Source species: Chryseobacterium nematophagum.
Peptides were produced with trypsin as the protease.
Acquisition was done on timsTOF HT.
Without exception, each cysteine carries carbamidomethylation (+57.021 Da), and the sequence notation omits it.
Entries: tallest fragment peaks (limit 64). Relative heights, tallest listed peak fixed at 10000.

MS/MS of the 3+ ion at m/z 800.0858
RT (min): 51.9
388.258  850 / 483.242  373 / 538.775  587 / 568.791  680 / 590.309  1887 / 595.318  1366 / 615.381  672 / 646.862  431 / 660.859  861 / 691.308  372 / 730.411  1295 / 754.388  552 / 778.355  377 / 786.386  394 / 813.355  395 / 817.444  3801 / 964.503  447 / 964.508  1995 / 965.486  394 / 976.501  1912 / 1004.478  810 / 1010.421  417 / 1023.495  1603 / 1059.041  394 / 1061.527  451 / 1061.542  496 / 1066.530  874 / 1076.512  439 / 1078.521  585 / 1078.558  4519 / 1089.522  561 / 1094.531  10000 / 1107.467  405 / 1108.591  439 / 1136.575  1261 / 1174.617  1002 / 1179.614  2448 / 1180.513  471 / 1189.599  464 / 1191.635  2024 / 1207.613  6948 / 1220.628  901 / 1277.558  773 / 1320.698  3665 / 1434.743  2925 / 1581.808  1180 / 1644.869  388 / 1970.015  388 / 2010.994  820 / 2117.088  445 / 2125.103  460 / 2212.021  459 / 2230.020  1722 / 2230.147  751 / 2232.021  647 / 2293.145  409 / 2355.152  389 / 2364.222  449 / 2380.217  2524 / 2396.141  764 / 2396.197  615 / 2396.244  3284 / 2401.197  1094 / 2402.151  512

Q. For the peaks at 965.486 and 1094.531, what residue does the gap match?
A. A gap of 129.045 fits glutamate (E), residue mass 129.043.

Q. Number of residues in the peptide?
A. It contains 21 residues.

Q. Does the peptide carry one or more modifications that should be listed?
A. No, none.

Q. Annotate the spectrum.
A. {"388.258": "y3+ +IQK", "615.381": "y5+ +NI", "730.411": "y6+ +D", "817.444": "y7+ +S", "964.508": "y8+ +F", "1078.558": "y9+ +N", "1191.635": "y10+ +I", "1644.869": "y14+", "1970.015": "y17+ +THS", "2117.088": "y18+ +F", "1059.041": "y18++", "2230.147": "y19+ +I", "754.388": "b7+", "965.486": "b9+ +PN", "483.242": "b9++", "1094.531": "b10+ +E", "1207.613": "b11+ +I", "1320.698": "b12+ +I", "660.859": "b12++", "1434.743": "b13+ +N", "1581.808": "b14+ +F", "2010.994": "b18+", "1061.527": "y9-NH3+", "1174.617": "y10-NH3+", "976.501": "y17-H2O++", "1076.512": "b10-H2O+", "1189.599": "b11-H2O+", "1066.530": "a10+", "1179.614": "a11+"}

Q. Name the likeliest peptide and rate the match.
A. APIFTHSPNEIINFSDNIIQK (0.99)

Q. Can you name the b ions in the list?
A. b7, b9, b10, b11, b12, b13, b14 and b18.

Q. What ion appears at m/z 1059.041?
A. The ion y18++ accounts for m/z 1059.041: the last 18 residues (FTHSPNEIINFSDNIIQK), charge 2+.